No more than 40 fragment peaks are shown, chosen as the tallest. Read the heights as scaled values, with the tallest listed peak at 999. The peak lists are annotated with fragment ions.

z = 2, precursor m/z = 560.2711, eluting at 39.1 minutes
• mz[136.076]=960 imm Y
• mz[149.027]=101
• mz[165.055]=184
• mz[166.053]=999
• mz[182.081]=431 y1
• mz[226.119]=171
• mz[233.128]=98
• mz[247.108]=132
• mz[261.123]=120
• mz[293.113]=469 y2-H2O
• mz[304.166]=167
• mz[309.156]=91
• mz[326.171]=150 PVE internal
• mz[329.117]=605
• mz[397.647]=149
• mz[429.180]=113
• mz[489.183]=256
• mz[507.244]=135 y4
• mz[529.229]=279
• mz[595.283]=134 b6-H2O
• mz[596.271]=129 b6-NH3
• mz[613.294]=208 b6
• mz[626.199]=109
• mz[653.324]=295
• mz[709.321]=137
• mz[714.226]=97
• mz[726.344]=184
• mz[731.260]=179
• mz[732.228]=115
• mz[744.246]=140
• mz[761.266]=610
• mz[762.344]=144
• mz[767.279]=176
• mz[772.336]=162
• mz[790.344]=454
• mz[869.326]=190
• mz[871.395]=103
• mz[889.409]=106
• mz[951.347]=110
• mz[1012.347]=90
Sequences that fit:
- TANPQTPVEY (60%)
- none of these (40%)

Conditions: The specimen is from Homo sapiens. The sample: strain: C1R.B*35:01; material: B-lymphoblastoid cells; genotype: transfected with HLA-B*35:01; treatment: uninfected; extract: HLA class I peptides immunopurified with W6/32 antibody; fraction: pool 9. The peptides were measured without protease digestion. Instrument = Q Exactive.